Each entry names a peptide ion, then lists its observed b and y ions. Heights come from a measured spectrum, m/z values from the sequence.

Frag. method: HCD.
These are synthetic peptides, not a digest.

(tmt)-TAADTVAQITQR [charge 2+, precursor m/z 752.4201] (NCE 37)
175.119	50	y1
303.178	12	y2
331.218	45	b1
402.255	31	b2
404.225	15	y3
473.292	22	b3
517.309	10	y4
588.319	91	b4
645.368	15	y5
689.367	77	b5
716.405	24	y6
788.435	58	b6
815.473	18	y7
859.472	58	b7
916.521	100	y8
987.531	50	b8
1031.548	23	y9
1100.615	6	b9
1102.585	25	y10
1173.622	38	y11
1201.663	3	b10
1329.721	17	b11

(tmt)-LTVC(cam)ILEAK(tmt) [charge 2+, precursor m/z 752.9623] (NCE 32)
343.254	100	b1
376.276	58	y1
444.302	69	b2
447.313	97	y2
543.370	52	b3
576.355	51	y3
689.440	71	y4
703.401	64	b4
802.524	34	y5
816.485	53	b5
929.569	43	b6
962.554	84	y6
1058.612	57	b7
1061.623	43	y7
1129.649	23	b8
1162.670	80	y8

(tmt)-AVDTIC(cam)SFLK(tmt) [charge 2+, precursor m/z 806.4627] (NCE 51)
301.207	79	b1
376.276	19	y1
400.276	23	b2
489.360	6	y2
515.303	100	b3
616.350	26	b4
636.428	2	y3
723.460	1	y4
729.434	5	b5
889.465	2	b6

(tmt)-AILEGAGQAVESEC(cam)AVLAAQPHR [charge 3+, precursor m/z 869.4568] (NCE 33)
175.119	30	y1
409.231	75	y3
414.291	13	b2
527.375	27	b3
537.289	24	y4
608.326	52	y5
656.418	56	b4
679.363	81	y6
713.440	59	b5
784.477	65	b6
792.448	100	y7
841.498	38	b7
891.516	62	y8
962.553	41	y9
969.557	62	b8
1040.594	81	b9
1122.584	43	y10
1139.662	46	b10
1251.626	13	y11
1268.705	33	b11
1338.658	43	y12
1467.701	37	y13

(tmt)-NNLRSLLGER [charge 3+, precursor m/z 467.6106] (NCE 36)
175.119	100	y1
237.637	2	y4++
304.162	4	y2
344.213	21	b1
361.183	43	y3
364.224	30	b4++
407.740	17	b5++
415.746	3	y7++
458.256	81	b2
464.282	24	b6++
472.288	8	y8++
474.267	55	y4
520.824	22	b7++
529.309	9	y9++
549.335	48	b8++
571.340	26	b3
587.351	26	y5
613.856	64	b9++
674.383	77	y6
814.473	9	b5
830.484	1	y7
927.557	5	b6
1097.663	1	b8

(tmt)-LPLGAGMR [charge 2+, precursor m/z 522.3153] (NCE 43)
175.119	47	y1
343.254	76	b1
434.218	4	y4
440.307	5	b2
491.239	13	y5
553.391	6	b3
604.324	11	y6
610.413	25	b4
681.450	11	b5
701.376	100	y7
738.471	20	b6

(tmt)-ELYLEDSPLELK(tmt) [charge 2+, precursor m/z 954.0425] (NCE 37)
359.213	100	b1
376.276	74	y1
472.297	83	b2
489.360	64	y2
618.402	33	y3
635.360	98	b3
731.486	6	y4
748.444	48	b4
828.539	64	y5
877.487	35	b5
915.571	81	y6
992.514	94	b6
1030.598	26	y7
1079.546	38	b7
1159.641	28	y8
1176.599	5	b8
1272.725	23	y9
1289.683	11	b9
1418.725	20	b10
1435.788	17	y10
1531.809	8	b11
1548.872	10	y11

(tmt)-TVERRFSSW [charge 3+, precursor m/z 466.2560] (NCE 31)
205.097	74	y1
292.129	35	y2
331.218	30	b1
358.219	11	b4++
419.720	100	y6++
430.286	33	b2
436.269	11	b5++
533.775	11	y8++
553.319	11	b7++
559.329	98	b3
596.835	39	b8++
682.331	11	y5

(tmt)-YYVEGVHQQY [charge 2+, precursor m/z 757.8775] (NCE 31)
182.081	10	y1
310.140	3	y2
393.234	14	b1
438.198	5	y3
539.282	55	b7++
556.297	20	b2
575.257	21	y4
603.311	64	b8++
655.365	20	b3
667.341	30	b9++
731.347	3	y6
784.408	25	b4
841.429	75	b5
860.390	1	y7
940.498	100	b6
959.458	1	y8
1077.557	21	b7
1122.521	1	y9
1205.615	3	b8